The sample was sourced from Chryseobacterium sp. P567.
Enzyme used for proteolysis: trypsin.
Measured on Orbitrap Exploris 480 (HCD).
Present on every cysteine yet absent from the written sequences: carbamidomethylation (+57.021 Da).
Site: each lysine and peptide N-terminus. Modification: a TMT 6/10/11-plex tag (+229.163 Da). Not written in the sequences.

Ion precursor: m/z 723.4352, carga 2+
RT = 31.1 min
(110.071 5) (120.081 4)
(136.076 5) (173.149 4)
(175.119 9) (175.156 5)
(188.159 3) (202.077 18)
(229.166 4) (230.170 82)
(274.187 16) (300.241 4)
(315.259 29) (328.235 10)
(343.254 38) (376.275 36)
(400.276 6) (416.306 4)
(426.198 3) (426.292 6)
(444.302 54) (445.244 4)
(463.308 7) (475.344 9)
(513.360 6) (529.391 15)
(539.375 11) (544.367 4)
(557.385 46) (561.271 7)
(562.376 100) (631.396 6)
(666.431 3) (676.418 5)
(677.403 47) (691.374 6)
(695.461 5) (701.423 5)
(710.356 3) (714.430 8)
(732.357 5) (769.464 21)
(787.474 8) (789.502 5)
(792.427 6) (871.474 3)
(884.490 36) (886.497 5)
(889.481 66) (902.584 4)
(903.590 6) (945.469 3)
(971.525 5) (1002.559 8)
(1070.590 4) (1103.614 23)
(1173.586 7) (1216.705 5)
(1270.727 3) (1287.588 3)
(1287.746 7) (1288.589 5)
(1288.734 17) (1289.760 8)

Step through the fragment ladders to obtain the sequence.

The 2+ precursor at m/z 723.4352 corresponds to a neutral mass of 1444.856 Da.

y series, C-terminal residue first, counted from water plus a proton (19.018):
y1 376.275: +357.257 = K(+229.16)
y2 475.344: +99.069 = V
y3 562.376: +87.032 = S
y4 677.403: +115.027 = perhaps D
y5 792.427: +115.024 = D
y6 889.481: +97.054 = P
y7 1002.559: +113.078 = L/I
y8 1103.614: +101.055 = T
Intact peptide (MH+) less the final y ion: 342.25 = L/I with the terminal +229.16

Beginning at a proton (1.007), read the b ions from the N-terminus:
b1 343.254: +342.247 = L/I with the terminal +229.16
b2 444.302: +101.048 = T
b3 557.385: +113.083 = L/I
b5 769.464: +212.079 = a gap (could be D + P, in either order)
b6 884.490: +115.026 = perhaps D
b7 971.525: +87.035 = S
b8 1070.590: +99.065 = V
The whole peptide (MH+ - H2O) lies 357.26 above the last b ion, matching K(+229.16)

Putting the steps together: LTLPD[gap 115.026]SVK. This is not a full sequence. L = Leu or Ile.

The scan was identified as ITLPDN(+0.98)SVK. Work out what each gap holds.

115.026 Da is N(+0.98), whose residues add up to 115.027.
Its calculated mass is 1444.854 Da, and the precursor gives 1444.856.

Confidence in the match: 99%
Ions assigned:
- 230.170: intact tag
- 315.259: a1
- 343.254: b1
- 376.275: y1
- 416.306: a2
- 426.292: b2-H2O
- 444.302: b2
- 445.244: y6 2+
- 475.344: y2
- 529.391: a3
- 539.375: b3-H2O
- 544.367: y3-H2O
- 557.385: b3
- 562.376: y3
- 677.403: y4
- 714.430: parent-H2O 2+
- 769.464: b5
- 792.427: y5
- 871.474: y6-H2O
- 884.490: b6
- 889.481: y6
- 971.525: b7
- 1002.559: y7
- 1070.590: b8
- 1103.614: y8